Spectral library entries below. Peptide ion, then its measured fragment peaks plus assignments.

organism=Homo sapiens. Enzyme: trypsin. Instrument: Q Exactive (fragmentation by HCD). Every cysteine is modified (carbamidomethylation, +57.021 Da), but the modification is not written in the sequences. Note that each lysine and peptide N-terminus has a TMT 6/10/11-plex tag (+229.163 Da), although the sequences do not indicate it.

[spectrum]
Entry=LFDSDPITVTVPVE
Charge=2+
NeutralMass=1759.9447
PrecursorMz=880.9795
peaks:
(120.081 2) = imm(F)
(148.061 2) = y1
(169.134 38) = internal VP-CO
(173.129 11) = internal TV-CO
(183.113 3) = internal TV-H2O
(183.150 5) = internal PI-CO
(185.092 2)
(197.129 28) = internal VP
(201.124 2) = internal TV
(211.145 2) = internal PI
(215.139 2) = internal IT
(230.171 9) = cleaved tag
(247.129 9) = y2
(284.161 14) = internal TVT-H2O
(294.182 9) = internal PIT-H2O
(302.172 1) = internal TVT
(312.193 5) = internal PIT
(315.260 4) = a1
(343.255 9) = b1
(344.182 26) = y3
(376.276 2)
(390.109 2)
(443.730 1)
(452.735 12)
(472.299 1)
(476.287 1)
(490.324 5) = b2
(494.299 1)
(550.796 2)
(559.802 5)
(605.351 19) = b3
(672.378 5)
(674.372 1) = b4-H2O
(692.383 6) = b4
(709.410 1)
(735.426 3)
(785.461 2)
(789.400 6) = b5-H2O
(806.407 4)
(807.410 100) = b5
(816.485 2)
(860.469 2)
(904.464 12) = b6
(913.520 1)
(989.554 8) = a7
(999.536 1) = b7-H2O
(1017.548 21) = b7
(1028.548 7)
(1074.572 2)
(1090.601 1) = a8
(1100.583 10) = b8-H2O
(1118.594 5) = b8
(1173.636 1)
(1189.667 1) = a9
(1199.654 3) = b9-H2O
(1217.668 2) = b9
(1274.694 2)
(1300.702 11) = b10-H2O
(1318.714 3) = b10
(1399.767 1) = b11-H2O
Conf.: 99%

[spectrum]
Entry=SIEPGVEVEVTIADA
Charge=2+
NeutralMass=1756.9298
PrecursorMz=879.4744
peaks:
(120.081 5)
(138.055 2)
(141.066 2)
(155.081 3) = internal PG
(157.134 2) = internal IA-CO
(175.119 3)
(183.113 17) = internal VT-H2O
(185.129 4) = internal IA
(187.071 7) = y2-H2O
(187.144 15) = internal TI-CO
(201.124 17) = internal VT
(205.082 4) = y2
(211.108 16) = internal VE-H2O
(212.103 3)
(215.139 8) = internal TI
(226.155 4)
(229.118 26) = internal VE
(230.170 22) = cleaved tag
(240.098 6)
(248.180 4)
(254.150 4) = internal PGV
(289.207 3) = a1
(294.145 18)
(296.198 2)
(300.156 3) = internal IAD
(312.156 12) = internal EVT-H2O
(315.259 3)
(317.203 12) = b1
(328.186 3) = internal VEV
(330.166 3) = internal EVT
(340.150 4) = internal EVE-H2O
(343.255 4)
(357.204 5)
(358.161 5) = internal EVE
(365.182 3)
(376.276 9)
(383.192 26) = internal EPGV
(392.742 11)
(402.291 5) = a2
(406.739 23)
(411.224 3)
(430.286 14) = b2
(471.261 22)
(482.261 4) = internal PGVEV
(520.796 7)
(531.334 7) = a3
(559.329 94) = b3
(611.303 7) = internal PGVEVE
(656.382 3) = b4
(685.367 3)
(695.394 5) = b5-H2O
(713.403 50) = b5
(784.478 13) = a6
(794.460 3) = b6-H2O
(812.472 53) = b6
(913.521 5) = a7
(923.502 2) = b7-H2O
(941.514 100) = b7
(1040.583 24) = b8
(1141.631 3) = a9
(1169.625 23) = b9
(1268.695 4) = b10
(1269.688 4) = b10 iso1
(1351.729 9) = b11-H2O
Conf.: 99%

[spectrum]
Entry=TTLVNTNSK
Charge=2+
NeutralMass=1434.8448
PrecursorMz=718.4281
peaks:
(136.075 3)
(155.125 3)
(173.149 7)
(175.156 3)
(176.159 11)
(181.096 3)
(183.112 3)
(186.153 7)
(188.159 9)
(226.118 3)
(230.170 100) = cleaved tag
(248.180 10)
(287.191 14)
(303.223 15) = a1
(331.218 37) = b1
(337.151 30)
(376.275 26) = y1
(388.239 17)
(404.270 5) = a2
(408.224 3)
(414.255 4) = b2-H2O
(432.265 48) = b2
(463.307 20) = y2
(473.327 3)
(501.324 19)
(517.357 18) = a3
(527.339 6) = b3-H2O
(545.349 51) = b3
(577.352 20) = y3
(600.390 9)
(616.421 3) = a4
(620.336 8)
(628.345 7)
(628.846 13)
(644.418 36) = b4
(660.848 4)
(678.398 19) = y4
(696.414 11)
(709.418 10) = precursor-H2O²⁺
(709.917 20) = precursor-NH3²⁺
(735.411 3)
(735.910 3)
(736.412 3)
(758.397 3)
(758.458 26) = b5
(775.417 7) = y5-NH3
(792.442 43) = y5
(817.441 11)
(859.506 9) = b6
(891.508 27) = y6
(945.551 3) = a7
(973.548 8) = b7
(1004.588 11) = y7
(1078.594 7)
(1105.646 18) = y8
(1206.683 11)
(1224.471 2)
(1237.704 3)
(1246.687 3)
(1260.707 11)
(1264.702 4)
(1277.725 30)
(1278.729 33)
(1281.734 40)
Conf.: 99%